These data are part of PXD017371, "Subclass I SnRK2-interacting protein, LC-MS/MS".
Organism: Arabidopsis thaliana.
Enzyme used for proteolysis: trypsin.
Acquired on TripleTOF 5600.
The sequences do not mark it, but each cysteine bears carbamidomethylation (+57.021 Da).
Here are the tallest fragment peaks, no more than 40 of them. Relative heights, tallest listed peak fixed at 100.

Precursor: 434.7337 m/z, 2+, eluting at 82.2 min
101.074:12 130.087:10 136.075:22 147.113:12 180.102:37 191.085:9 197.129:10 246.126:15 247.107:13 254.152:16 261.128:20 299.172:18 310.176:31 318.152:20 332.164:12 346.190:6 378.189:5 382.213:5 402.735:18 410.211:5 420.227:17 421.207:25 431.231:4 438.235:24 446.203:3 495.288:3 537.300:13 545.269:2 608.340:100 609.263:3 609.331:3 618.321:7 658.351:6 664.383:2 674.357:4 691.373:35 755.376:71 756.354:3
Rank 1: IM[Oxidation]AVQYK (prob. 99%)
Modifications: oxidation on M2
Intensity explained: 74%
Bond coverage: 6 of 6
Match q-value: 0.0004
Measured neutral mass: 867.453 Da
Order not shown by the fragments: none
Annotation:
mz,ion
147.113,y1
310.176,y2
438.235,y3
537.300,y4
608.340,y5
755.376,y6
378.189,y6(2+)
261.128,b2
332.164,b3
431.231,b4
130.087,y1-NH3
420.227,y3-H2O
421.207,y3-NH3
691.373,y6-CH4SO
346.190,y6-CH4SO(2+)
197.129,b2-CH4SO
658.351,b6-CH4SO
402.735,prec-CH4SO(2+)
299.172,int. AVQ
446.203,int. M[Oxidation]AVQ
136.075,imm. Y